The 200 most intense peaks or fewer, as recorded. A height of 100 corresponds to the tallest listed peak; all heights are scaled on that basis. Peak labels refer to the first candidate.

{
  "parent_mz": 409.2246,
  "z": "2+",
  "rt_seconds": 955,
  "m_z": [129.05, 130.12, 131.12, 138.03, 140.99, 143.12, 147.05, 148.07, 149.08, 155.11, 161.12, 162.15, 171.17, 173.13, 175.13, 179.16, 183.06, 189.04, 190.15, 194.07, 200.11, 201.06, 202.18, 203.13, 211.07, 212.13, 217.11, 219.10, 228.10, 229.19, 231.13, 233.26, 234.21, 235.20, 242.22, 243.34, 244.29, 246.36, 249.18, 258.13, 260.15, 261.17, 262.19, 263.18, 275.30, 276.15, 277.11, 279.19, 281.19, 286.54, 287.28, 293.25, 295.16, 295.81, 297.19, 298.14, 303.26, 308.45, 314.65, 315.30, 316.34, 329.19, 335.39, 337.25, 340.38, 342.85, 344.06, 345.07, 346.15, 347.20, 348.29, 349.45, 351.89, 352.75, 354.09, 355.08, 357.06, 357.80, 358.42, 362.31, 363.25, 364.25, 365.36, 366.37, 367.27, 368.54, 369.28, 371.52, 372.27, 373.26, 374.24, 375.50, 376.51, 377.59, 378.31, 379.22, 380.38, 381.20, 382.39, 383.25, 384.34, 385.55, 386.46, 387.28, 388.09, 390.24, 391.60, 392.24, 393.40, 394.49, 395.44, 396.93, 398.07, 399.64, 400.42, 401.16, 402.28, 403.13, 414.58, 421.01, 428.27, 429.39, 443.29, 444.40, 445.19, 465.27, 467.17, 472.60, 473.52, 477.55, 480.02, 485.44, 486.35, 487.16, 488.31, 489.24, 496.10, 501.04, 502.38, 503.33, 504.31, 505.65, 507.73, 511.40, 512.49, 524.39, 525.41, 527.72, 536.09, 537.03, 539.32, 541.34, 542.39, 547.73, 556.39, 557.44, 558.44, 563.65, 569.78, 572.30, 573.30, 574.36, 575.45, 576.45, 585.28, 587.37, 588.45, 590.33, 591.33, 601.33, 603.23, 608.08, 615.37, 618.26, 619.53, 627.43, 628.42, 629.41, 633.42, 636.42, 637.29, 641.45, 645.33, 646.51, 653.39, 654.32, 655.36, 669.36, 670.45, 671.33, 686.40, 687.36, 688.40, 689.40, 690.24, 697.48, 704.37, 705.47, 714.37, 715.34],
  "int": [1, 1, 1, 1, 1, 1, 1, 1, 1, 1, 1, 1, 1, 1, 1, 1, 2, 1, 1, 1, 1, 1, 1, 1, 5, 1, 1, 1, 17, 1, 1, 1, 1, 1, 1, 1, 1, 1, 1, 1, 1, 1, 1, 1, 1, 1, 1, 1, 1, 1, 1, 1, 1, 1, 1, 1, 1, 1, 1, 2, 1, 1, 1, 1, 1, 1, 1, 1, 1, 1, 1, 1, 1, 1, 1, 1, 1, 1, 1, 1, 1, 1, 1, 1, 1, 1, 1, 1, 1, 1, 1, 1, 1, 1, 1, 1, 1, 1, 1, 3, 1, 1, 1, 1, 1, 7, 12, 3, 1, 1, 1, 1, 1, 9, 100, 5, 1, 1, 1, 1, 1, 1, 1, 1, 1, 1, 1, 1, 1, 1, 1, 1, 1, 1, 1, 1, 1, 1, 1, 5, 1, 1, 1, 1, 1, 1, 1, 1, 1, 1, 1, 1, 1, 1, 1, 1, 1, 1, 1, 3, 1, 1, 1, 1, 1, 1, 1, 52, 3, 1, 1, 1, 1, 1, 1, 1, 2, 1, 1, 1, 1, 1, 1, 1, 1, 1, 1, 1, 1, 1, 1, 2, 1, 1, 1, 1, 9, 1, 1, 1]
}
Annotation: 390.24 y(3) +NEK, 503.33 y(4) +L, 590.33 y(5) +S, 704.37 y(6) +N, 228.10 b(2) +LN, 572.30 y(5)-H2O, 211.07 b(2)-NH3, 400.42 precursor-H2O(2+), 504.31 y(4) isotope, 573.30 y(5)-H2O isotope, 591.33 y(5) isotope, 705.47 y(6) isotope
Proposed sequence: LNSLNEK 0.98
Elemental formula: C34H60N10O13
Error: +0.6 ppm
Bonds covered: 4 of 6
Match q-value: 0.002
Order taken from the database: N5-K7

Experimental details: The sample is from Clostridioides difficile 630. The sample: strain: 630Δerm; material: cells; extract: cytosolic protein fraction; medium: brain heart infusion (BHI) complex medium; time: late exponential phase; internal standard: 15N-labelled cells grown on 15N-CDCM. Digestion: trypsin. Fragmentation: CID; instrument: LTQ Orbitrap Velos. Low-resolution MS/MS; allow 0.5 m/z on fragment masses.